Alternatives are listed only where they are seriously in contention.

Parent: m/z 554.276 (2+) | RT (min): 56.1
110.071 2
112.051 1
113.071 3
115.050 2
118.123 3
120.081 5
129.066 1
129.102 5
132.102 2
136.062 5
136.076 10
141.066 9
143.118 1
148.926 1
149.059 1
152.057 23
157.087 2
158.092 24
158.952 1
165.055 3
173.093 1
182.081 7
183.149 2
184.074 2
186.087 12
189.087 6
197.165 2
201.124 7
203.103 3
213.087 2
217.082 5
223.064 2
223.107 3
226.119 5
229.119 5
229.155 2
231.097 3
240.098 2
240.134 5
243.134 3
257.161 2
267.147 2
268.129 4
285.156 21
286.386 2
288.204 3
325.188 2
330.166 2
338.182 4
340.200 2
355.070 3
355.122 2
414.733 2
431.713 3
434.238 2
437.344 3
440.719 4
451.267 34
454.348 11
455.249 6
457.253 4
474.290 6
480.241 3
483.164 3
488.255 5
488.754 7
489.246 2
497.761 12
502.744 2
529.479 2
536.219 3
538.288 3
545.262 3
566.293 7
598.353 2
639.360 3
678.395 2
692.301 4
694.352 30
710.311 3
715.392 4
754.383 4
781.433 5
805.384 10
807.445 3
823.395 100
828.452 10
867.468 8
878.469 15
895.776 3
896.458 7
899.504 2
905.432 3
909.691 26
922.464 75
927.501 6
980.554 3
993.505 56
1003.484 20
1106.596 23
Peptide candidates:
- NAVEQDYRL, probability 99%
Theoretical neutral mass: 1106.5356 Da; Backbone bonds with an ion: 8 of 8; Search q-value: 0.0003; From protein: Ephrin type-B receptor 3 (EPHB3, P54753); Location: 849-857; Precursor neutral mass: 1106.537 Da; Stretches of unproven order: none
Fragment assignments: 132.102 (y1 +L), 288.204 (y2 +R), 451.267 (y3 +Y), 566.293 (y4 +D), 694.352 (y5 +Q), 823.395 (y6 +E), 922.464 (y7 +V), 993.505 (y8 +A), 186.087 (b2 +NA), 285.156 (b3 +V), 434.238 (y3-17), 805.384 (y6-18), 905.432 (y7-17), 267.147 (b3-18), 268.129 (b3-17), 158.092 (a2), 257.161 (a3), 201.124 (internal-VE-28), 229.119 (internal-VE), 136.076 (imm. Y)
Probably mixed in: KLIDDVHRL [z=2] - 639.360 (y5), 754.383 (y6), 867.468 (y7), 980.554 (y8)

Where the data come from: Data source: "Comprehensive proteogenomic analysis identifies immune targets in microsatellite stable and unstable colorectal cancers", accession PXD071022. The biological source of the sample is Homo sapiens. The sample: material: primary tumor tissue (rectum); clinical group: rectum adenocarcinoma; extract: HLA class I peptides (W6/32 immunoprecipitation). The peptides under study were measured in the absence of a protease digestion step. Run on Orbitrap Ascend.